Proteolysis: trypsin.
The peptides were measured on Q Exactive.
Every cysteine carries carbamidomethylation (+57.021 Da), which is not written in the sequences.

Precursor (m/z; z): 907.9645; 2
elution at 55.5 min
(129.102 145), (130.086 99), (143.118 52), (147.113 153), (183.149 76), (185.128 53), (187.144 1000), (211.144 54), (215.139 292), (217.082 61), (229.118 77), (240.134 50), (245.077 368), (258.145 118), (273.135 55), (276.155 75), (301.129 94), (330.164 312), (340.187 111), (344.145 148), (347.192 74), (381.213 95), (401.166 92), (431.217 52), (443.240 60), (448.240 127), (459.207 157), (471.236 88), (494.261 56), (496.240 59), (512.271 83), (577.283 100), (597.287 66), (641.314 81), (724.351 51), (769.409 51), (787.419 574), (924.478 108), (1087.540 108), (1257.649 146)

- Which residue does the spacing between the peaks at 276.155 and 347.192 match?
  Between the peaks lies a gap of 71.037, matching alanine (A), for which the residue mass is 71.037.

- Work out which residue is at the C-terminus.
  Lysine (K)

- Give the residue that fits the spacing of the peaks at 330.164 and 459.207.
  Here the gap is 129.043, a match for glutamate (E) with its residue mass of 129.043.

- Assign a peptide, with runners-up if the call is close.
  TIDEVGIYHPIETAEK, 0.99

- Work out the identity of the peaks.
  {"y1-H2O": 129.102, "y1-NH3": 130.086, "y1": 147.113, "internal PI-CO": 183.149, "a2": 187.144, "internal PI": 211.144, "b2": 215.139, "internal DE-CO": 217.082, "internal ID": 229.118, "internal DE": 245.077, "y2-H2O": 258.145, "internal YH-CO": 273.135, "y2": 276.155, "internal YH": 301.129, "b3": 330.164, "internal PIE": 340.187, "internal DEV": 344.145, "y3": 347.192, "internal DEVG": 401.166, "y4-NH3": 431.217, "y4": 448.240, "b4": 459.207, "internal GIYH": 471.236, "internal PIETA": 512.271, "y5": 577.283, "b6-H2O": 597.287, "internal PIETAE": 641.314, "y7-H2O": 769.409, "y7": 787.419, "y8": 924.478, "y9": 1087.540, "y11": 1257.649}

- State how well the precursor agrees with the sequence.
  By calculation the m/z is 907.9622, which means an error of +2.6 ppm.

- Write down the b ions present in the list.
  b2, b3 and b4.

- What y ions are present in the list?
  y1, y2, y3, y4, y5, y7, y8, y9 and y11.